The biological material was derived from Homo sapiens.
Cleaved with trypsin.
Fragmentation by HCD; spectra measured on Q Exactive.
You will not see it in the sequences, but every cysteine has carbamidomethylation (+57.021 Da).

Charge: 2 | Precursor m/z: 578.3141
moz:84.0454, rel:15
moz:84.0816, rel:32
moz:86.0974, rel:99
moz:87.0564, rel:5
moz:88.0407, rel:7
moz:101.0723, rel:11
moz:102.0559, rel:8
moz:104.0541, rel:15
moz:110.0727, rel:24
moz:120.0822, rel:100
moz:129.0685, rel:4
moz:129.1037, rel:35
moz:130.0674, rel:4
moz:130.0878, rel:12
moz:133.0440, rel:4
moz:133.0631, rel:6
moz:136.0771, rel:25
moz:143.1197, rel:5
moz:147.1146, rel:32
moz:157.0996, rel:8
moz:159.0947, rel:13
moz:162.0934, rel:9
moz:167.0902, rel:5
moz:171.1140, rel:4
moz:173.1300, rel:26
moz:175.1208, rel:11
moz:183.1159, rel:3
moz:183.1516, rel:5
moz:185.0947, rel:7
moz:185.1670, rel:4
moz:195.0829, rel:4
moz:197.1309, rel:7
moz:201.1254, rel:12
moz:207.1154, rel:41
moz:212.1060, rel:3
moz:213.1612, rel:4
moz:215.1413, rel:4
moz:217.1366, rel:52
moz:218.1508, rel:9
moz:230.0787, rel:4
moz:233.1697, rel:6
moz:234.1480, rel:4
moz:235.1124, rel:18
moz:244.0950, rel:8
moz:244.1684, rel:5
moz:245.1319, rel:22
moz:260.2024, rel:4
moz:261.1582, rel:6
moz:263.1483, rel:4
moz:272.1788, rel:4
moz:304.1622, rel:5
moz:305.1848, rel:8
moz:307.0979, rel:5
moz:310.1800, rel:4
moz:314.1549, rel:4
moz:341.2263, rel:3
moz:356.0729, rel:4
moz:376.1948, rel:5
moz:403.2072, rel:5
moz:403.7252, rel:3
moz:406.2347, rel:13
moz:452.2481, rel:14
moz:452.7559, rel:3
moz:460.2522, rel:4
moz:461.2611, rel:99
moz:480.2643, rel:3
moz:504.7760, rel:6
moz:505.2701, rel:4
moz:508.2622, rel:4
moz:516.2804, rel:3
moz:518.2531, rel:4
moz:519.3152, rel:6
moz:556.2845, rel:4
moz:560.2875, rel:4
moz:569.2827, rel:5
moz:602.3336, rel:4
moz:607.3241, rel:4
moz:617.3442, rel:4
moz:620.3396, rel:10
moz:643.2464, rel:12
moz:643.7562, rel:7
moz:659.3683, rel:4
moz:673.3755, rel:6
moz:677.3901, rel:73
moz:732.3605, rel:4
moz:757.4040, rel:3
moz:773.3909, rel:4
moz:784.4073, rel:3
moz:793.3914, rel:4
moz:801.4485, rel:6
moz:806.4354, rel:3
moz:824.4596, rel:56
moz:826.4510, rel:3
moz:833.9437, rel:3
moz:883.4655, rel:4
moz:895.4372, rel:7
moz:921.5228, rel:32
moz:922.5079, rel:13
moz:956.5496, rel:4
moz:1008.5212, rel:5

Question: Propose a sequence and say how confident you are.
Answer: FSPFGTITSAK, probability 99%

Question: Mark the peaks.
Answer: {"y1": 147.11, "y2": 218.15, "y3": 305.18, "y4": 406.23, "y5": 519.32, "y7": 677.39, "y8": 824.46, "y9": 921.52, "y9^2": 461.26, "y10^2": 504.78, "b2": 235.11, "y1-H2O": 129.10, "y1-NH3": 130.09, "y2-NH3": 201.13, "y8-H2O^2": 403.73, "y9-H2O^2": 452.25, "b3-H2O": 314.15, "b5-H2O": 518.25, "a2": 207.12, "internal-SP-CO": 157.10, "internal-SP": 185.09, "internal-TI-H2O": 197.13, "internal-TI": 215.14, "internal-PF-CO": 217.14, "internal-PF": 245.13, "immonium K-NH3": 84.08, "immonium L/I": 86.10, "immonium F": 120.08}